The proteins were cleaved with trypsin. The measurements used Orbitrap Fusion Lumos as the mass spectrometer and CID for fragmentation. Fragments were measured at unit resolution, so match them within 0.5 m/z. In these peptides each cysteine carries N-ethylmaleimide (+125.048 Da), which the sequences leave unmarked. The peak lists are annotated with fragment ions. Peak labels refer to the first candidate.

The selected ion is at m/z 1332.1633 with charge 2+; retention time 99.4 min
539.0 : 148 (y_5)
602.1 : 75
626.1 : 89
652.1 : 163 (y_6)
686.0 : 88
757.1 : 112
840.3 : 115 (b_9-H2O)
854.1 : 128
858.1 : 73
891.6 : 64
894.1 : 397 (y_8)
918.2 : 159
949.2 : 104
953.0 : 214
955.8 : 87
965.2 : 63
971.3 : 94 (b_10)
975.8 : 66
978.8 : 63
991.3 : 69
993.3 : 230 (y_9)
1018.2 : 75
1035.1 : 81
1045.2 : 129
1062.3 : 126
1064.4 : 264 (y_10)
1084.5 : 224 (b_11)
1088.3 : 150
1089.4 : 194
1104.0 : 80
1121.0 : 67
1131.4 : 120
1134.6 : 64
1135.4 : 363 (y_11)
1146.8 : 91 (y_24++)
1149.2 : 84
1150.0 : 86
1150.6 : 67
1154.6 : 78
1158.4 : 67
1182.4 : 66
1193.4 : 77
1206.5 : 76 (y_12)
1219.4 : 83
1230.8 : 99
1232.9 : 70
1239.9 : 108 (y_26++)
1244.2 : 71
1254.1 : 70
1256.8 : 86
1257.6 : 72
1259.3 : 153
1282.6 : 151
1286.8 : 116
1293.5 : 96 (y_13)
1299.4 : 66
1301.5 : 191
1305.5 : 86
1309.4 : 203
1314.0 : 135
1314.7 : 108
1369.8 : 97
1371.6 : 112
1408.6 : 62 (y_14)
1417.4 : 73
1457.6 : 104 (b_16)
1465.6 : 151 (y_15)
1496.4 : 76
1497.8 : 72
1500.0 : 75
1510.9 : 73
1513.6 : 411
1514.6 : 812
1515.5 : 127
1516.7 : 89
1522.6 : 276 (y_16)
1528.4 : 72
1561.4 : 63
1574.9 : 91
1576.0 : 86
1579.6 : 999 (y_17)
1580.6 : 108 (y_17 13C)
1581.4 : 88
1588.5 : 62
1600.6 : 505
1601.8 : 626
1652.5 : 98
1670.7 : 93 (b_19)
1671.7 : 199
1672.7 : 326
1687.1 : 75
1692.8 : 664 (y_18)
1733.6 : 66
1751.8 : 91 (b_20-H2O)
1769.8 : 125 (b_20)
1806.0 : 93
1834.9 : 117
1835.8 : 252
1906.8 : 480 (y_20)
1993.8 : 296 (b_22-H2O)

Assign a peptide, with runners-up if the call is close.
ALADTDAVTIIGGGDSAAAVNQLGYGDK (firm, 99%)

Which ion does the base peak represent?
m/z 1579.6: y_17, the last 17 residues (GGGDSAAAVNQLGYGDK), charge 1+.

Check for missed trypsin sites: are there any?
There are none.